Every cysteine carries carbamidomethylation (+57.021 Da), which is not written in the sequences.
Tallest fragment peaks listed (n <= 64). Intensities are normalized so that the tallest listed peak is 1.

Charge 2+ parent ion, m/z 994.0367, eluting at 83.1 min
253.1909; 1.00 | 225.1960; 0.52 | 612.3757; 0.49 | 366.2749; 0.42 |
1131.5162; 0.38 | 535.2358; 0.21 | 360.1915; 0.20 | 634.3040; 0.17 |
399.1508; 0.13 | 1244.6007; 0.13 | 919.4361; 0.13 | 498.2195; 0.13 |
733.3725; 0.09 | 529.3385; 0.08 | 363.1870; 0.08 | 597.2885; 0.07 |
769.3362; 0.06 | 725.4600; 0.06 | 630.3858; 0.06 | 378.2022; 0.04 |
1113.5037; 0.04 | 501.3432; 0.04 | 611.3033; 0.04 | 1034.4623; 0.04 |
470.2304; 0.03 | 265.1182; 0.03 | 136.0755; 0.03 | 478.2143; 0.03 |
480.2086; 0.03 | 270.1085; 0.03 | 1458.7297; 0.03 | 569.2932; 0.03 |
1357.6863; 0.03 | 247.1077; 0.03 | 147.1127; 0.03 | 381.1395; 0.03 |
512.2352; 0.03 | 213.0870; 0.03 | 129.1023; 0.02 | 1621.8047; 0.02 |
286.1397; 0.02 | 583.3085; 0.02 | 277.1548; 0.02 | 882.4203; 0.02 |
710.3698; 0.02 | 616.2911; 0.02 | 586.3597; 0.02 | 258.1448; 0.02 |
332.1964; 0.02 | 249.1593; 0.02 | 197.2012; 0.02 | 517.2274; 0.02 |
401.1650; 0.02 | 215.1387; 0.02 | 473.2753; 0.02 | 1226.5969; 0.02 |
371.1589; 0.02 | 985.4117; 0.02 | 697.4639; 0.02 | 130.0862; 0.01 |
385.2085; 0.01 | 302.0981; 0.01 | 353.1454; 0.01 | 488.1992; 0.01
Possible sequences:
- [Delta:H(2)C(2)]-LLIYTILPDGEVVGDSEK - 90%
PTMs: an acetaldehyde adduct on the N-terminus; Theoretical neutral mass: 1986.0561 Da; Precursor mass error: +1.4 ppm; Bond coverage: 14 of 17; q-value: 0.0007; Measured neutral mass: 1986.059 Da; Order taken from the database: L1-L2, G10-E11, S16-E17
Explained peaks: 129.1023 y1-18, 130.0862 y1-17, 136.0755 Imm-Y, 147.1127 y1, 213.0870 internal PD, 215.1387 internal TI, 225.1960 a2, 247.1077 internal YT-18, 249.1593 internal IY-28, 253.1909 b2, 258.1448 y2-18, 265.1182 internal YT, 270.1085 internal PDG, 277.1548 internal IY, 286.1397 internal GEV, 302.0981 internal DGE, 360.1915 internal IYT-18, 363.1870 y3, 366.2749 b3, 378.2022 internal IYT, 385.2085 internal GEVV, 399.1508 internal PDGE, 401.1650 internal DGEV, 478.2143 y4, 498.2195 internal PDGEV, 501.3432 a4, 517.2274 y5-18, 529.3385 b4, 535.2358 y5, 597.2885 internal PDGEVV, 612.3757 b5-18, 616.2911 y6-18, 630.3858 b5, 634.3040 y6, 725.4600 b6-18, 733.3725 y7, 919.4361 y9, 1034.4623 y10, 1113.5037 y11-18, 1131.5162 y11, 1226.5969 y12-18, 1244.6007 y12, 1357.6863 y13, 1458.7297 y14, 1621.8047 y15

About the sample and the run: Proteolysis was carried out with trypsin. What were the spectra measured on? Q Exactive.